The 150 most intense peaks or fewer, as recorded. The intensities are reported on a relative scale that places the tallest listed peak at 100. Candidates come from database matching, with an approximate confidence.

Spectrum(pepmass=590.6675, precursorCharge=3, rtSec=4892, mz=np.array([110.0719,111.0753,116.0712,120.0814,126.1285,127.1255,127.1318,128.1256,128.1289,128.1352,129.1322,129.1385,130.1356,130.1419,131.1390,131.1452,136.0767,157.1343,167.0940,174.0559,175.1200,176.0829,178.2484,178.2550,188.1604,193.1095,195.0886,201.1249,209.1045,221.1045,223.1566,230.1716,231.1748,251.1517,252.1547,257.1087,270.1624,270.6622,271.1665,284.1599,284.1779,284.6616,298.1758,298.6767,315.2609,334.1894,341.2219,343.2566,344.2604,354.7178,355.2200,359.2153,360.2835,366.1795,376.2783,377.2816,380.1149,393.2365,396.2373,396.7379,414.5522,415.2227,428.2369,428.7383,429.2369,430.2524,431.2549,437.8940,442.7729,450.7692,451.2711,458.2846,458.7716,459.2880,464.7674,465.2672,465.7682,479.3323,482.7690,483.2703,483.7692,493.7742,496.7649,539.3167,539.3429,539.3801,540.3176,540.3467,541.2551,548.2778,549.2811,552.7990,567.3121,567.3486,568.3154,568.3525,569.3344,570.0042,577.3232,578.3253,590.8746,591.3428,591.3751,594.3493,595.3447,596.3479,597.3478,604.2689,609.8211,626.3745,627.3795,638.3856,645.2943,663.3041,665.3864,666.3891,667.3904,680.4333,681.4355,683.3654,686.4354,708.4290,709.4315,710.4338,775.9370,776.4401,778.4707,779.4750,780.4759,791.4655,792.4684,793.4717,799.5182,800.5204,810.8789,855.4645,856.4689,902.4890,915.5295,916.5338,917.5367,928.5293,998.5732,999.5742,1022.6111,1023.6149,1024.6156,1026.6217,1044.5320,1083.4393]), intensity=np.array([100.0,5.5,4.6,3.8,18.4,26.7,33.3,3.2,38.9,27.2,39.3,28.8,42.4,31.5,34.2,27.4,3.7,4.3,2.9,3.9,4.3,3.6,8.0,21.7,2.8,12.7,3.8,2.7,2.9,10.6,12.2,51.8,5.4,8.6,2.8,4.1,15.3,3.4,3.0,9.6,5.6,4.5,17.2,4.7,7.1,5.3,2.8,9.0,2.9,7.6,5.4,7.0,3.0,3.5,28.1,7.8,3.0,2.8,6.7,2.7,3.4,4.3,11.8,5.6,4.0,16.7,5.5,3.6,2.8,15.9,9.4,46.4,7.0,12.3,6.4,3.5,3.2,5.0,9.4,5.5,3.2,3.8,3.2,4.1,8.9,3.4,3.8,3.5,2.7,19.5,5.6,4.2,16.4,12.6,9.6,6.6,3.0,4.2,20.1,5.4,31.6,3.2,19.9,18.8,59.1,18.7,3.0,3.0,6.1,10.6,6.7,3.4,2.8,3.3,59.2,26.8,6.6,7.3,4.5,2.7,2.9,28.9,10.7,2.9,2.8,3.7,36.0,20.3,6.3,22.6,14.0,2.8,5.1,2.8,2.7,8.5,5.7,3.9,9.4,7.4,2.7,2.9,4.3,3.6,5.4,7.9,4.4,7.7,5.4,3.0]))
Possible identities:
- [+229.1629]-IDHLM[+15.9949]HLAW[+31.9898]K[+229.1629] - 90%
Mods: a TMT 6/10/11-plex tag on the N-terminus, oxidation on M5, dioxidation on W9 and a TMT 6/10/11-plex tag on K10 | Calculated monoisotopic mass: 1768.9700 Da | Cleavages seen: 9 of 9 | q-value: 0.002 | Protein's organism: Desulfitobacterium hafniense | Neutral mass: 1768.981 Da | Residues whose order the peaks leave open: none
Marked peaks: 376.2783: y_1, 594.3493: y_2, 665.3864: y_3, 778.4707: y_4, 915.5295: y_5, 343.2566: b_1, 458.2846: b_2, 595.3447: b_3, 298.1758: b_3++, 708.4290: b_4, 354.7178: b_4++, 855.4645: b_5, 428.2369: b_5++, 496.7649: b_6++, 998.5732: y_6-CH4SO, 791.4655: b_5-CH4SO, 928.5293: b_6-CH4SO, 315.2609: a_1, 567.3486: a_3, 680.4333: a_4, 569.3344: precursor-CH4SO+++, 223.1566: internal HL-CO, 251.1517: internal HL, 366.1795: internal DHL, 110.0719: imm. H, 230.1716: intact tag, 126.1285: reporter, 127.1255: reporter, 127.1318: reporter, 128.1256: reporter, 128.1289: reporter, 128.1352: reporter, 129.1322: reporter, 129.1385: reporter, 130.1356: reporter, 130.1419: reporter, 131.1390: reporter, 131.1452: reporter, 111.0753: imm. H iso1, 231.1748: intact tag iso1, 252.1547: internal HL iso1, 298.6767: b_3++ iso1, 344.2604: b_1 iso1, 355.2200: b_4++ iso1, 377.2816: y_1 iso1, 428.7383: b_5++ iso1, 429.2369: b_5++ iso2, 459.2880: b_2 iso1, 568.3525: a_3 iso1, 596.3479: b_3 iso1, 597.3478: b_3 iso2, 666.3891: y_3 iso1, 667.3904: y_3 iso2, 681.4355: a_4 iso1, 709.4315: b_4 iso1, 710.4338: b_4 iso2, 779.4750: y_4 iso1, 780.4759: y_4 iso2, 792.4684: b_5-CH4SO iso1, 793.4717: b_5-CH4SO iso2, 856.4689: b_5 iso1, 916.5338: y_5 iso1, 917.5367: y_5 iso2, 999.5742: y_6-CH4SO iso1

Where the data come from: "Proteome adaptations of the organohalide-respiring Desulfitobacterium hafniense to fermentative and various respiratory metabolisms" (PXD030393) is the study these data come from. The sample material stems from Desulfitobacterium hafniense DCB-2. The sample: strain: DCB-2; material: cells; extract: OFF-Gel peptide fraction; fraction: 09. The protease here was trypsin. The measurements used Orbitrap Fusion Lumos as the mass spectrometer and HCD for fragmentation.